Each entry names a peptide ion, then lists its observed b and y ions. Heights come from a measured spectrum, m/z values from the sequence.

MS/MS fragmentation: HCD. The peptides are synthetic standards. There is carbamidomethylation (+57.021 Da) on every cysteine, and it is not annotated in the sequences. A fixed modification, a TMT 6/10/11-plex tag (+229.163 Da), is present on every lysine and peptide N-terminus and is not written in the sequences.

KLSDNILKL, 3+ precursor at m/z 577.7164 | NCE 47
132.102 (I=1) y1
294.218 (I=19) b1 2+
350.760 (I=8) b2 2+
358.268 (I=2) y4 2+
394.276 (I=7) b3 2+
415.289 (I=2) y5 2+
451.789 (I=100) b4 2+
489.360 (I=34) y2
508.811 (I=63) b5 2+
565.353 (I=10) b6 2+
587.428 (I=10) b1
602.444 (I=19) y3
621.895 (I=2) b7 2+
700.512 (I=3) b2
715.528 (I=3) y4
787.544 (I=3) b3
829.571 (I=5) y5
902.571 (I=11) b4
944.598 (I=4) y6
1016.614 (I=16) b5
1031.630 (I=2) y7
1129.698 (I=3) b6
1144.714 (I=2) y8

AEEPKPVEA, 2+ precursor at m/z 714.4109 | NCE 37
219.098 (I=2) y2
301.207 (I=32) b1
318.166 (I=1) y3
415.219 (I=18) y4
430.250 (I=49) b2
507.305 (I=100) b5 2+
555.832 (I=12) b6 2+
559.292 (I=76) b3
605.366 (I=54) b7 2+
669.887 (I=66) b8 2+
772.477 (I=7) y5
869.529 (I=47) y6
998.572 (I=9) y7
1013.603 (I=6) b5
1127.615 (I=10) y8

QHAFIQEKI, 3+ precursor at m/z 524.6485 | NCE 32
120.081 (I=30) imm(F)
248.147 (I=41) b2 2+
283.666 (I=100) b3 2+
357.200 (I=95) b4 2+
373.734 (I=6) y4 2+
413.742 (I=21) b5 2+
477.772 (I=15) b6 2+
489.360 (I=31) y2
495.288 (I=35) b2
542.293 (I=11) b7 2+
566.325 (I=42) b3
618.402 (I=57) y3
713.393 (I=32) b4
746.461 (I=72) y4
826.477 (I=17) b5
859.545 (I=18) y5
1006.613 (I=7) y6

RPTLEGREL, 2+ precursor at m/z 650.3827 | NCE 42
132.102 (I=9) y1
386.271 (I=84) b1
413.753 (I=14) b5 2+
417.246 (I=6) y3
442.264 (I=6) b6 2+
474.267 (I=69) y4
520.314 (I=30) b7 2+
584.835 (I=16) b8 2+
603.310 (I=9) y5
697.456 (I=7) b4
716.394 (I=8) y6
817.441 (I=5) y7
826.498 (I=23) b5
883.520 (I=13) b6
914.494 (I=100) y8

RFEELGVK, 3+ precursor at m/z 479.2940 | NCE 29
193.639 (I=6) b1 2+
238.176 (I=4) y2 2+
266.686 (I=1) y3 2+
267.173 (I=4) b2 2+
323.228 (I=3) y4 2+
331.695 (I=37) b3 2+
376.276 (I=73) y1
386.271 (I=1) b1
396.216 (I=86) b4 2+
452.758 (I=37) b5 2+
475.344 (I=28) y2
481.269 (I=34) b6 2+
530.803 (I=22) b7 2+
532.366 (I=100) y3
645.450 (I=31) y4
662.382 (I=1) b3
791.425 (I=6) b4
903.535 (I=3) y6
904.509 (I=3) b5
961.530 (I=6) b6
1050.603 (I=2) y7
1060.599 (I=4) b7

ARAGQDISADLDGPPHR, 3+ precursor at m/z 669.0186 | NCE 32
175.119 (I=67) y1
301.207 (I=6) b1
312.178 (I=6) y2
409.231 (I=6) y3
414.730 (I=100) b6 2+
471.272 (I=12) b7 2+
506.283 (I=18) y4
514.788 (I=15) b8 2+
550.307 (I=12) b9 2+
563.305 (I=97) y5
589.302 (I=3) y11 2+
607.820 (I=58) b10 2+
664.362 (I=9) b11 2+
678.332 (I=12) y6
721.875 (I=33) b12 2+
750.386 (I=15) b13 2+
791.416 (I=15) y7
828.453 (I=15) b6
906.443 (I=9) y8
915.968 (I=18) b16 2+
977.480 (I=9) y9
1064.512 (I=9) y10
1177.596 (I=12) y11
1214.633 (I=6) b10
1499.765 (I=6) b13

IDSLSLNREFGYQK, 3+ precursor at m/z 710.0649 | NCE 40
334.202 (I=2) y3 2+
343.254 (I=41) b1
376.276 (I=89) y1
458.281 (I=100) b2
504.334 (I=48) y2
545.313 (I=50) b3
564.832 (I=7) b8 2+
578.819 (I=4) y7 2+
629.354 (I=5) b9 2+
635.841 (I=2) y8 2+
658.397 (I=45) b4
667.398 (I=19) y3
692.383 (I=4) y9 2+
702.888 (I=2) b10 2+
724.419 (I=50) y4
731.399 (I=3) b11 2+
735.899 (I=3) y10 2+
745.429 (I=61) b5
792.441 (I=10) y11 2+
812.930 (I=2) b12 2+
835.957 (I=12) y12 2+
858.513 (I=17) b6
871.488 (I=30) y5
876.960 (I=3) b13 2+
893.470 (I=5) y13 2+
972.556 (I=17) b7
1000.530 (I=17) y6
1270.674 (I=2) y8
1470.790 (I=2) y10

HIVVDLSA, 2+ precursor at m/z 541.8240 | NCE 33
177.087 (I=23) y2
339.729 (I=10) b4 2+
367.229 (I=13) b1
397.242 (I=100) b5 2+
453.784 (I=3) b6 2+
480.313 (I=24) b2
497.300 (I=4) b7 2+
579.382 (I=25) b3
678.450 (I=9) b4
793.477 (I=42) b5
906.561 (I=5) b6

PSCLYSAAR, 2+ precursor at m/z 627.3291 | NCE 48
175.119 (I=100) y1
246.156 (I=13) y2
317.193 (I=10) y3
327.223 (I=2) b1
404.225 (I=12) y4
414.255 (I=22) b2
567.289 (I=8) y5
574.286 (I=69) b3
680.373 (I=5) y6
687.370 (I=33) b4
840.403 (I=4) y7
850.433 (I=11) b5
927.435 (I=4) y8
937.465 (I=6) b6
1008.502 (I=1) b7

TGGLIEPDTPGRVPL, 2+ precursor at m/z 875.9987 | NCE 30
229.155 (I=21) y2
328.223 (I=2) y3
331.218 (I=18) b1
388.239 (I=7) b2
445.261 (I=12) b3
484.324 (I=2) y4
541.346 (I=2) y5
558.345 (I=34) b4
638.398 (I=16) y6
671.429 (I=28) b5
712.391 (I=40) b12 2+
739.446 (I=100) y7
761.925 (I=15) b13 2+
800.472 (I=61) b6
810.451 (I=3) b14 2+
854.473 (I=23) y8
897.524 (I=1) b7
951.526 (I=36) y9
1012.551 (I=57) b8
1080.568 (I=8) y10
1113.599 (I=9) b9
1193.652 (I=6) y11
1306.737 (I=1) y12
1363.758 (I=1) y13
1420.779 (I=4) y14
1522.843 (I=2) b13